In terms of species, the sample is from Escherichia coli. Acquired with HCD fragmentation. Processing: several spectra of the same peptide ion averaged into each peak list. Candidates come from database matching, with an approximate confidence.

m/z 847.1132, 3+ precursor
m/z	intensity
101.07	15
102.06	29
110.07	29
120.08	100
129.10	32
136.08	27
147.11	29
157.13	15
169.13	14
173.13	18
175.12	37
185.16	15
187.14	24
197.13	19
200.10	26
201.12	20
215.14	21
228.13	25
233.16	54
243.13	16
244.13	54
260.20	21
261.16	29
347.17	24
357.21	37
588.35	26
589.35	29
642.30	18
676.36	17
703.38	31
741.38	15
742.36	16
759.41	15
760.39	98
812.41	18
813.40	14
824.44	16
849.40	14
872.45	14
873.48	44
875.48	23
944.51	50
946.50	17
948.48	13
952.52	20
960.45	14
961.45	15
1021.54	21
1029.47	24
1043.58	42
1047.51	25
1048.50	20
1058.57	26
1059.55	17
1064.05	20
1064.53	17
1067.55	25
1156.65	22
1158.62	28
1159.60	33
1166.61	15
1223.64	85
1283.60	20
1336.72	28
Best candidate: VQEGVDIAIEN(deam)DVIVAIGDALTQR, probability 0.90
Elemental formula: C109H183N29O40
Theoretical neutral mass: 2538.3177 Da
Bonds covered: 11 of 23
Taxon: Escherichia coli
Residues the ladder does not order: V1-Q2, E3-I7, I9-V13, A20-Q23
Fragment annotation: 175.12 y1+, 588.35 y5+, 703.38 y6+, 760.39 y7+, 873.48 y8+, 944.51 y9+, 1043.58 y10+, 1156.65 y11+, 228.13 b2+, 741.38 b7+, 812.41 b8+, 742.36 y7-H2O+, 101.07 immonium Q, 102.06 immonium E, 813.40 b8+ isotope